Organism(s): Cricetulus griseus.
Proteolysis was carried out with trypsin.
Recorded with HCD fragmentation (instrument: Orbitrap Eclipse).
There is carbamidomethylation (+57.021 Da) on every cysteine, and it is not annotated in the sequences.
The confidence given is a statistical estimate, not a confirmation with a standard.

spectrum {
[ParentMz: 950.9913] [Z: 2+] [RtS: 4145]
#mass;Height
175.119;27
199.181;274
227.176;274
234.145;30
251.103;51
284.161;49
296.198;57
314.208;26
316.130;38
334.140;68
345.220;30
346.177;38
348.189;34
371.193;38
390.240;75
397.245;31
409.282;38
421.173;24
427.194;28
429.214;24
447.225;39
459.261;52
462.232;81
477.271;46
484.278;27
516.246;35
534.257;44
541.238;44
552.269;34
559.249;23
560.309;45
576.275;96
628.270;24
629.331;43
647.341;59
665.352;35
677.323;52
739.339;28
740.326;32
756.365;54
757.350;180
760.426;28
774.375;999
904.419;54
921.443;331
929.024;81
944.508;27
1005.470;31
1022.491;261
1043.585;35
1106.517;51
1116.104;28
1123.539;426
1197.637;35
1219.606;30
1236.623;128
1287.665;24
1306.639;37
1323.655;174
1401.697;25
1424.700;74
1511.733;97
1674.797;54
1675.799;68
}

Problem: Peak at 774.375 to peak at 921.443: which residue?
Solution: Peak-to-peak difference 147.068; matches phenylalanine (F), residue mass 147.068.

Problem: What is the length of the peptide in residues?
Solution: Length: 17 residues.

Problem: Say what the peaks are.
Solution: 234.145 y2; 348.189 y3; 462.232 y4; 576.275 y5; 677.323 y6; 774.375 y7; 921.443 y8; 1022.491 y9; 1123.539 y10; 1236.623 y11; 1323.655 y12; 1424.700 y13; 1511.733 y14; 756.365 y14++; 1674.797 y15; 227.176 b2; 390.240 b3; 477.271 b4; 665.352 b6; 559.249 y5-NH3; 757.350 y7-NH3; 904.419 y8-NH3; 1005.470 y9-NH3; 1106.517 y10-NH3; 1219.606 y11-NH3; 1306.639 y12-NH3; 459.261 b4-H2O; 560.309 b5-H2O; 647.341 b6-H2O; 760.426 b7-H2O; 199.181 a2; 251.103 int YS; 346.177 int TFP; 427.194 int PTNN; 447.225 int TTFP; 541.238 int PTNNN; 628.270 int PTNNNS; 1675.799 y15 isotope

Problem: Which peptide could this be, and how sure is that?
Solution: LIYSTSLTTFPTNNNSK, probability 0.99

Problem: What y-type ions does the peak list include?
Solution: y2, y3, y4, y5, y6, y7, y8, y9, y10, y11, y12, y13, y14 and y15.

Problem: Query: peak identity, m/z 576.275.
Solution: The peak at m/z 576.275 is the ion y5, which here means the last 5 residues (NNNSK), charge 1+.

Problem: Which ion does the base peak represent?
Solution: The ion observed at m/z 774.375 is y7. It represents the last 7 residues (PTNNNSK), charge 1+.

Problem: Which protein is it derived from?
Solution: NADH-ubiquinone oxidoreductase chain 2 (NADH2, Q27PQ4), residues 296 to 312.